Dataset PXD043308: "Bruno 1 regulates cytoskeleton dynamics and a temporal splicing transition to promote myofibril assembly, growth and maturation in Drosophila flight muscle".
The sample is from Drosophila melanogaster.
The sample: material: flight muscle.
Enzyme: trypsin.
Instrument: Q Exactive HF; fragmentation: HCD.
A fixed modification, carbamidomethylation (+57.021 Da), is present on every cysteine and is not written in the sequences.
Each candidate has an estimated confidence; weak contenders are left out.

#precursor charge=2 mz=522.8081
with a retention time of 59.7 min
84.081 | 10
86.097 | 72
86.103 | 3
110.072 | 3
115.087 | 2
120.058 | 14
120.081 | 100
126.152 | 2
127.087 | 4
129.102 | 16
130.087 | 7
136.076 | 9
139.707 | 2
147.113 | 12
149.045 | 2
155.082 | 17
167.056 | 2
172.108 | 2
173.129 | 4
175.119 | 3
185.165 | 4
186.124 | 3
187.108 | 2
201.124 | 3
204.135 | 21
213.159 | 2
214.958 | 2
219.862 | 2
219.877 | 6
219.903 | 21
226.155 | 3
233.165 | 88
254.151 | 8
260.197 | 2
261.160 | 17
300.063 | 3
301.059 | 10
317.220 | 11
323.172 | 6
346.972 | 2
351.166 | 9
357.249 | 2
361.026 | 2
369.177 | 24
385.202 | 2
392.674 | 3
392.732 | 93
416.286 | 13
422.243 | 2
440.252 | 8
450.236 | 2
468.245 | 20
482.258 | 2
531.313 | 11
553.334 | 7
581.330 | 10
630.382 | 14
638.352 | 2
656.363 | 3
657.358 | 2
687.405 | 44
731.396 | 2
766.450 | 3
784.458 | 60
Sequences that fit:
* FLPGVDVLGK, probability 99%
Mods: none
Calculated mass: 1043.6015 Da
Source protein: NFU1 iron-sulfur cluster scaffold homolog, mitochondrial (CG32500, Q8SY96)
Location: 82-91
Taxon: Drosophila melanogaster
Precursor neutral mass: 1043.602 Da
Order not shown by the fragments: F1-L2
Ion assignments: 120.081 F immonium, 392.732 y8²⁺, 233.165 a2, 86.097 L/I immonium, 784.458 y8, 687.405 y7, 369.177 internal-PGVD, 204.135 y2, 468.245 internal-PGVDV, 261.160 b2, 155.082 internal-PG, 129.102 y1-H2O, 630.382 y6, 416.286 y4, 147.113 y1, 317.220 y3, 531.313 y5, 84.081 K-NH3 immonium, 581.330 internal-PGVDVL, 254.151 internal-PGV, 130.087 y1-NH3, 185.165 internal-VL-CO, 127.087 internal-PG-CO, 186.124 y2-H2O, 766.450 y8-H2O, 213.159 internal-VL, 187.108 y2-NH3